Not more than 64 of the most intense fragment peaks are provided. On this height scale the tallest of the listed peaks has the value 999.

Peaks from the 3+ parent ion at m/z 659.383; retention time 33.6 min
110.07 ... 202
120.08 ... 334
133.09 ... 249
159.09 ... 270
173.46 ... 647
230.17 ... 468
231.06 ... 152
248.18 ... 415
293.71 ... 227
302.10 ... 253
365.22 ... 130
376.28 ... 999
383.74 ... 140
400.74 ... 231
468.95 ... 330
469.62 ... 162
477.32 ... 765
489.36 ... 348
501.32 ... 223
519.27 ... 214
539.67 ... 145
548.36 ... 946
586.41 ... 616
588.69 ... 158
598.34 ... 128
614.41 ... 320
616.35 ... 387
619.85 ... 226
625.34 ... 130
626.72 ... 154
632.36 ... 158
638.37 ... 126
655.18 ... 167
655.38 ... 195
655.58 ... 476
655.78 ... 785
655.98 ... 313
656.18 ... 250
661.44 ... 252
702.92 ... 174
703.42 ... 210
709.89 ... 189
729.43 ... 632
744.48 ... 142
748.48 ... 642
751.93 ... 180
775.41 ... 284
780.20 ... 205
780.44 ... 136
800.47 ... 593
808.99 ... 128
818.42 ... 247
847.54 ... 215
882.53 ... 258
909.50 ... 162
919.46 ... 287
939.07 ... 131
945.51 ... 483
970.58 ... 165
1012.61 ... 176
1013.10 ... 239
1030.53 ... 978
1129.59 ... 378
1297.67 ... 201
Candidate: [TMT6plex]-GVETIAN[Deamidated]DVVSLATK[TMT6plex], 95%
Elemental formula: C81[13C]8H152N18[15N]2O29
Theoretical neutral mass: 1975.1243 Da
Explained intensity: 39%
Backbone bonds with an ion: 10 of 14
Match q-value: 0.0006
Protein match: Dihydrolipoyllysine-residue acetyltransferase component of pyruvate dehydrogenase complex, mitochondrial (DLAT, P10515)
Location: 533-547
Species: Homo sapiens
Precursor neutral mass: 1975.127 Da
Fragment ions:
376.28  y1
477.32  y2
548.36  y3
661.44  y4
748.48  y5
847.54  y6
616.35  b4
729.43  b5
800.47  b6
1030.53  b8
1129.59  b9
598.34  b4-H2O
1297.67  b11-H2O
302.10  internal AN[Deamidated]D
230.17  cleaved tag

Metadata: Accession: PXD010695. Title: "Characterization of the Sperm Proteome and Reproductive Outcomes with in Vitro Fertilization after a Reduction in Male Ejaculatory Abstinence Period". Organism of origin: Homo sapiens. The study asks why semen from a short ejaculatory abstinence gives better sperm quality and IVF outcomes. Normal men gave a semen sample after 3–7 days of abstinence and a second one after 1–3 hours, and sperm proteomes and protein lysine modifications were compared between the two abstinence periods. Experimental condition: material: sperm from semen; clinical group: normal. The proteins had been digested by trypsin. The instrument in this experiment was Orbitrap Fusion; ions were fragmented by HCD.